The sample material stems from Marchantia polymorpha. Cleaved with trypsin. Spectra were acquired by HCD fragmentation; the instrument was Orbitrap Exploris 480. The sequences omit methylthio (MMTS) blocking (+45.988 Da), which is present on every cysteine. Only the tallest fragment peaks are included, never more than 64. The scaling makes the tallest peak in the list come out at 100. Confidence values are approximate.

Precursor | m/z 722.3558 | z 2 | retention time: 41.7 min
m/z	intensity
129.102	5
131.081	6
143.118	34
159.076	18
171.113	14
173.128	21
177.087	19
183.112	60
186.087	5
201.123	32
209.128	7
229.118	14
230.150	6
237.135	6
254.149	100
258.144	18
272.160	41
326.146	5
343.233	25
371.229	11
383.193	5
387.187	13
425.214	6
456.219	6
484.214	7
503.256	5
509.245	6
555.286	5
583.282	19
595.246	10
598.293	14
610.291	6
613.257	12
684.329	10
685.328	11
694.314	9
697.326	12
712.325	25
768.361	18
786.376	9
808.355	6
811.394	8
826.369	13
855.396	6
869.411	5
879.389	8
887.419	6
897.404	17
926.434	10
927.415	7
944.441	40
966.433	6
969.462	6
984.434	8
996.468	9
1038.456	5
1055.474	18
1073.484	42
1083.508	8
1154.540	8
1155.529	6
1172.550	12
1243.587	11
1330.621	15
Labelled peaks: 177.09 y(2), 598.29 y(6), 685.33 y(7), 786.38 y(8), 887.42 y(9), 944.44 y(10), 1073.48 y(11), 1172.55 y(12), 1243.59 y(13), 1330.62 y(14), 201.12 b(2), 272.16 b(3), 371.23 b(4), 159.08 y(2)-H2O, 768.36 y(8)-H2O, 869.41 y(9)-H2O, 926.43 y(10)-H2O, 927.42 y(10)-NH3, 1055.47 y(11)-H2O, 1154.54 y(12)-H2O, 1155.53 y(12)-NH3, 183.11 b(2)-H2O, 254.15 b(3)-H2O, 173.13 a(2), 343.23 a(4), 143.12 AV-CO internal, 171.11 AV internal, 186.09 NA internal, 229.12 VE internal, 237.14 HV internal, 258.14 SAV internal, 326.15 TSH internal, 387.19 SAVE internal, 425.21 TSHV internal
Best candidate: ISAVEGTTSHVNASA
Certainty: near certain
PTMs: none | Calculated monoisotopic mass: 1442.7001 Da | Share of listed intensity explained: 72% | Backbone bonds with an ion: 10 of 14 | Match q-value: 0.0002 | Source protein: acetyl-CoA carboxytransferase (AXG93_223s1210, A0A176W7B8) | Residues: 568-582 | Species: Marchantia polymorpha | Precursor neutral mass: 1442.697 Da | Termini: one end was not made by the enzyme | Residues the ladder does not order: H10-A13, S14-A15